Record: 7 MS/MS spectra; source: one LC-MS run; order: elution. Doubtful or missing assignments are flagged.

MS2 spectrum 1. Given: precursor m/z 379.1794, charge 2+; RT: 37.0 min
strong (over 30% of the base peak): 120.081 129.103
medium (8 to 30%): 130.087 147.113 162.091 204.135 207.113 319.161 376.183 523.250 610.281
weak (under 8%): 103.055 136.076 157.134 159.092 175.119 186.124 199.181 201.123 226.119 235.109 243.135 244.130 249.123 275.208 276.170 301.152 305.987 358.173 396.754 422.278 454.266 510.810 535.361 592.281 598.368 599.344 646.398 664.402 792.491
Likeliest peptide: FSFGN(deam)GK (0.99)
Annotation: 120.081: imm. F | 129.103: y1-H2O | 130.087: y1-NH3 | 147.113: y1 | 186.124: y2-H2O | 204.135: y2 | 207.113: a2 | 235.109: b2 | 301.152: y3-H2O | 319.161: y3 | 358.173: y4-H2O | 376.183: y4 | 523.250: y5 | 610.281: y6

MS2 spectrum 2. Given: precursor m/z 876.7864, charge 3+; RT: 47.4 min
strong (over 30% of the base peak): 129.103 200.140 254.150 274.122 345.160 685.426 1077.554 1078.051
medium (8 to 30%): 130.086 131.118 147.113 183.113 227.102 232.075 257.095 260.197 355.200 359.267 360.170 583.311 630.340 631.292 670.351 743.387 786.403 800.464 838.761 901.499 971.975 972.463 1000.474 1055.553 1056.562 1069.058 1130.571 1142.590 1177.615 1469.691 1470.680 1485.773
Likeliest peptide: LC(cam)AKPVSEGISPEKGGDTN(deam)GPTAVIK at M+2 (0.90)
Annotation: 129.103: y1-H2O | 130.086: y1-NH3 | 147.113: y1 | 200.140: internal AK | 227.102: internal PE | 232.075: internal C(cam)A | 260.197: y2 | 274.122: b2 | 345.160: b3 | 355.200: internal PEK | 359.267: y3 | 360.170: internal C(cam)AK | 583.311: internal PVSEGI | 685.426: y7 | 786.403: y16^2+ | 901.499: y9 | 1055.553: b10 | 1056.562: b10 13C | 1077.554: y22^2+ | 1078.051: y22^2+ 13C | 1130.571: y12 | 1142.590: b11

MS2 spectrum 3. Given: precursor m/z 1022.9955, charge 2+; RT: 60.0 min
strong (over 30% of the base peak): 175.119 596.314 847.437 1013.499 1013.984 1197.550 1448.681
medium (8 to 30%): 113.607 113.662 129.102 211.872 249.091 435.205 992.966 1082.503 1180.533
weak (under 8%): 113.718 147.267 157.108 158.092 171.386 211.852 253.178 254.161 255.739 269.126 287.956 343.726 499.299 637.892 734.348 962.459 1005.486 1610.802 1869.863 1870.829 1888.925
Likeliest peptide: RPNLDNSGVEDIGIEMER at M+1 (0.90)
Annotation: 157.108: y1-H2O | 158.092: y1-NH3 | 175.119: y1 | 254.161: b2 | 435.205: y3 | 596.314: b5 | 734.348: y6 | 847.437: y7 | 962.459: y8 | 1013.499: prec-H2O^2+ | 1013.984: prec-NH3^2+ | 1180.533: b11-NH3 | 1197.550: b11 | 1448.681: y13 | 1869.863: b17 | 1870.829: y17-NH3

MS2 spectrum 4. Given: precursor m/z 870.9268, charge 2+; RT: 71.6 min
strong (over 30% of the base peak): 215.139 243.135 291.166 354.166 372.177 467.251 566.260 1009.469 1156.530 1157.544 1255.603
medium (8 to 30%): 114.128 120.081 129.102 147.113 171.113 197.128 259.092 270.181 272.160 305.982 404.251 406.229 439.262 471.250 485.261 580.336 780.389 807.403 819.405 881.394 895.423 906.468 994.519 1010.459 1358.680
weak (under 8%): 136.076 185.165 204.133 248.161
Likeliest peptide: LEEIVFNDTIC(cam)SATK at M+1 (0.99)
Annotation: 120.081: imm. F | 129.102: y1-H2O | 147.113: y1 | 215.139: a2 | 243.135: b2 | 248.161: y2 | 259.092: internal EE | 354.166: b3-H2O | 372.177: b3 | 406.229: y4 | 467.251: b4-H2O | 485.261: b4 | 566.260: y5 | 780.389: y7 | 895.423: y8 | 1009.469: y9 | 1156.530: y10 | 1255.603: y11

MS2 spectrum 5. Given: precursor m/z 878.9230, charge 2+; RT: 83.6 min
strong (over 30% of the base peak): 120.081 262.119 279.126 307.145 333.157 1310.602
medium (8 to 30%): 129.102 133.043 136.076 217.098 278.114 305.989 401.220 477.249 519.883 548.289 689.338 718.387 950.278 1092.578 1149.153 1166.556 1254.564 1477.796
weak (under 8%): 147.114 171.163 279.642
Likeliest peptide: FNALGSGFEDGLAGLC(cam)K at M+1 (0.99)
Annotation: 120.081: imm. F | 129.102: y1-H2O | 133.043: imm. C(cam) | 147.114: y1 | 262.119: b2 | 307.145: y2 | 333.157: b3 | 477.249: y4 | 548.289: y5 | 718.387: y7 | 1166.556: y11 | 1310.602: y13

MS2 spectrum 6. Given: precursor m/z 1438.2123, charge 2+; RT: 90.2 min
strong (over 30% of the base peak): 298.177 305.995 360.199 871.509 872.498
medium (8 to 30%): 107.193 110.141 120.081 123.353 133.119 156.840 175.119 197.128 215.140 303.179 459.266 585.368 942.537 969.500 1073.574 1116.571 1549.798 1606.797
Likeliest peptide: ITTIFVN(deam)NTTYGMTGGQMAPTTLVGQR at M+2 (0.40); else ITTIFVNN(deam)TTYGMTGGQMAPTTLVGQR at M+2 (0.40); else ITTIFVNNTTYGMTGGQ(deam)MAPTTLVGQR at M+2 (0.10)
Annotation, taking the likeliest candidate: 120.081: imm. F | 175.119: y1 | 197.128: b2-H2O | 215.140: b2 | 298.177: b3-H2O | 303.179: y2 | 360.199: y3 | 459.266: y4 | 871.509: y8 | 942.537: y9 | 1073.574: y10

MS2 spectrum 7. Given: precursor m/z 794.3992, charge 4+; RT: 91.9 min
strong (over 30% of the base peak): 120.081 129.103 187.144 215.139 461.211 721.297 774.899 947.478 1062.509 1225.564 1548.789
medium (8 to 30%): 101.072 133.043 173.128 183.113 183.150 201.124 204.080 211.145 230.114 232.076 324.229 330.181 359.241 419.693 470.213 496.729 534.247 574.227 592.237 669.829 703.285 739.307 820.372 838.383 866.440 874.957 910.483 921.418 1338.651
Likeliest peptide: C(cam)ASTATFVTAGSSLASLPILYN(deam)GTEEQKQK at M+1 (0.90)
Annotation: 101.072: imm. Q | 120.081: imm. F | 129.103: y1-H2O | 133.043: a1 | 173.128: internal VT-CO | 183.113: internal VT-H2O | 183.150: internal LP-CO | 201.124: internal VT | 204.080: a2 | 211.145: internal LP | 230.114: internal TAG | 232.076: b2 | 324.229: internal LPI | 574.227: b6-H2O | 592.237: b6 | 669.829: y11^2+ | 721.297: b7-H2O | 739.307: b7 | 774.899: y13^2+ | 820.372: b8-H2O | 838.383: b8 | 866.440: y15-NH3^2+ | 874.957: y15^2+ | 910.483: y16^2+ | 921.418: b9-H2O | 947.478: y8 | 1062.509: y9 | 1225.564: y10 | 1338.651: y11 | 1548.789: y13

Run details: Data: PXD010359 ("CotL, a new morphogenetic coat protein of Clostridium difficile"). Sample source (organism): Clostridioides difficile 630. Spore protein pellets in 8 M urea/100 mM NH4HCO3, sonicated, reduced (TCEP), alkylated (iodoacetamide), digested with Lys-C then trypsin, C18 desalted; nLC-1000 coupled to Q Exactive HF, DDA. Recorded for this sample: strain: 630; material: spores; extract: total spore proteins, urea 8 M. The proteins were cleaved with trypsin. Instrument and fragmentation method: Q Exactive HF, HCD.